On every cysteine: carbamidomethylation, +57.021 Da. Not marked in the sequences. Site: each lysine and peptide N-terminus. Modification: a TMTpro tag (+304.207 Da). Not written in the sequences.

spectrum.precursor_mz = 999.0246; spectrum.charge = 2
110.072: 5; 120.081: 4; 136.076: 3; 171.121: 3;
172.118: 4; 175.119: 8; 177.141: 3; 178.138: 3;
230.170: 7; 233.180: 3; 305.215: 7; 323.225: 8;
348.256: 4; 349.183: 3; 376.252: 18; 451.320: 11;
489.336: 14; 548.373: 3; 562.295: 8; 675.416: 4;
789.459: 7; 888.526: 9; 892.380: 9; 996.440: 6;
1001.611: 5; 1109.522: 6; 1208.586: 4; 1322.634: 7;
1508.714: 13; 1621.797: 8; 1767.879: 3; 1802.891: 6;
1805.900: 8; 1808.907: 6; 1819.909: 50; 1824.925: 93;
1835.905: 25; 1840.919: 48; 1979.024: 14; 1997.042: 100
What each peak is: 175.119 is y1 +R, 349.183 is y3 +SS, 562.295 is y5 +NV, 996.440 is y8 +SW(+31.99)E, 1109.522 is y9 +I, 1208.586 is y10 +V, 1322.634 is y11 +N, 1508.714 is y12 +W, 1621.797 is y13 +I, 376.252 is b1 +A, 489.336 is b2 +I, 675.416 is b3 +W, 789.459 is b4 +N, 888.526 is b5 +V, 1001.611 is b6 +I, 892.380 is y7-NH3, 1805.900 is b13-NH3, 348.256 is a1, 1997.042 is p, 305.215 is intact tag
Peptide candidates:
- AIWNVISW(+31.99)ENVSSR (prob. 0.85)
PTMs: dioxidation on W8
Formula: C83[13C]7H138N22[15N]2O27
Matched intensity: 45%
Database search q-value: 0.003
Taxon: Python bivittatus
Precursor neutral mass: 1996.035 Da
Order not shown by the fragments: S7-E9, N10-V11

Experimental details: Organism(s): Python bivittatus. Digested with trypsin. Spectrometer: Q Exactive HF-X. The software merged each recognised isotope cluster into one peak at charge 1.